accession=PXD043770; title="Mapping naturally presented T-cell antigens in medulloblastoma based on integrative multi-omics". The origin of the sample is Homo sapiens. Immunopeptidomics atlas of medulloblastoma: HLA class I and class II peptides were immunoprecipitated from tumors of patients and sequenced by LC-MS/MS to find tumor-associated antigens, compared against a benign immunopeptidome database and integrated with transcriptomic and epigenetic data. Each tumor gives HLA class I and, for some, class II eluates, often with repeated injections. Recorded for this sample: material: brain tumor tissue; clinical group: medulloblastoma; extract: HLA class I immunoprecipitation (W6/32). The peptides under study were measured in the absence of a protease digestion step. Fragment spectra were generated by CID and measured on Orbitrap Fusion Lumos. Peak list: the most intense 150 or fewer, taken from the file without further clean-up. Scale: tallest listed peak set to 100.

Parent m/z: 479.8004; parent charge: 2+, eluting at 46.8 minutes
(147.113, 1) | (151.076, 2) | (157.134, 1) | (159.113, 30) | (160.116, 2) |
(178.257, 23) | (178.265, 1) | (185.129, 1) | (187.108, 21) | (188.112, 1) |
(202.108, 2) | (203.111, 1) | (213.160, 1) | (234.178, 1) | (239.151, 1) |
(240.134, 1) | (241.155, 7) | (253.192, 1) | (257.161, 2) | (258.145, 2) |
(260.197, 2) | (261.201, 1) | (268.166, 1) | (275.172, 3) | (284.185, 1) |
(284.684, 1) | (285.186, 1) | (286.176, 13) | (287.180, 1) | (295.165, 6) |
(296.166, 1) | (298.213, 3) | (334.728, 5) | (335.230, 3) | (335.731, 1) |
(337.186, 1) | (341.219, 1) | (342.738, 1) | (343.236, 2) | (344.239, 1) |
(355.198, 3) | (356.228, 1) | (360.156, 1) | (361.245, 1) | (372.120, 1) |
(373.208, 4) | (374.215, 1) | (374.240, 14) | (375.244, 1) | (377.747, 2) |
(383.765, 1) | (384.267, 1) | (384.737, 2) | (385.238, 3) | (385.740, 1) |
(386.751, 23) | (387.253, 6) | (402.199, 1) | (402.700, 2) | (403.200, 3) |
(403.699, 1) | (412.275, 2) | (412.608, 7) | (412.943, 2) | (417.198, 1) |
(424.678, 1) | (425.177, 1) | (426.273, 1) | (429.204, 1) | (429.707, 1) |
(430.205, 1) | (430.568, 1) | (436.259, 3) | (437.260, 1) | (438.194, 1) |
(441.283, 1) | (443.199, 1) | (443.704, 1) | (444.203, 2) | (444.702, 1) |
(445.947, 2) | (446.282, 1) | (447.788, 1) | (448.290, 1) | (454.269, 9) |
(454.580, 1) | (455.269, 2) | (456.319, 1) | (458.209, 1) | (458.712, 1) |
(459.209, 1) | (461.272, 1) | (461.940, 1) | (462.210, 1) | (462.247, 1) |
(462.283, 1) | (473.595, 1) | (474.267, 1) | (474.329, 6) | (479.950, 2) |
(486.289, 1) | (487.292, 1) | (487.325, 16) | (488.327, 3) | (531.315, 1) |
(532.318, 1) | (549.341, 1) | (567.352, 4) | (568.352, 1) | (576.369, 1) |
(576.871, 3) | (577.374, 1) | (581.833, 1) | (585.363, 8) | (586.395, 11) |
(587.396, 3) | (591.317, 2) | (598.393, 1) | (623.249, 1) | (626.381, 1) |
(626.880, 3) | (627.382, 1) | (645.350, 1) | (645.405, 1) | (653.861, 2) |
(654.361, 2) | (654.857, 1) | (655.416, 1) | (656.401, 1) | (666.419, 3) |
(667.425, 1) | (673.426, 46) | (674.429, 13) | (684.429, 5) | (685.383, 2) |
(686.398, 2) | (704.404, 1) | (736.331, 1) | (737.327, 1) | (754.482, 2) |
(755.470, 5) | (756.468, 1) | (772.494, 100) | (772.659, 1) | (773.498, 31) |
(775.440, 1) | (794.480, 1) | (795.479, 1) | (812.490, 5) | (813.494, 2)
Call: TIASLVNLK
Reliability: probable
Competing matches: TIASVLNLK, unlikely
The order of two neighbouring residues is in doubt.
Explained intensity: 25%
Bonds covered: 6 of 8
Taxon: Homo sapiens
Precursor neutral mass: 957.586 Da
Order not shown by the fragments: T1-A3
Assignments (best match): y1 (147.113), y2 (260.197), y2 M+1 (261.201), b3-H2O (268.166), b3 (286.176), b3 M+1 (287.180), b4-H2O (355.198), y3-H2O (356.228), b4 (373.208), b4 M+1 (374.215), y3 (374.240), y3 M+1 (375.244), b5 (486.289), b6-H2O (567.352), b6-H2O M+1 (568.352), b6 (585.363), y5 (586.395), y5 M+1 (587.396), y6-H2O (655.416), y6-NH3 (656.401), y6 (673.426), y6 M+1 (674.429), b8-H2O (794.480), b8-H2O M+1 (795.479), b8 (812.490), b8 M+1 (813.494)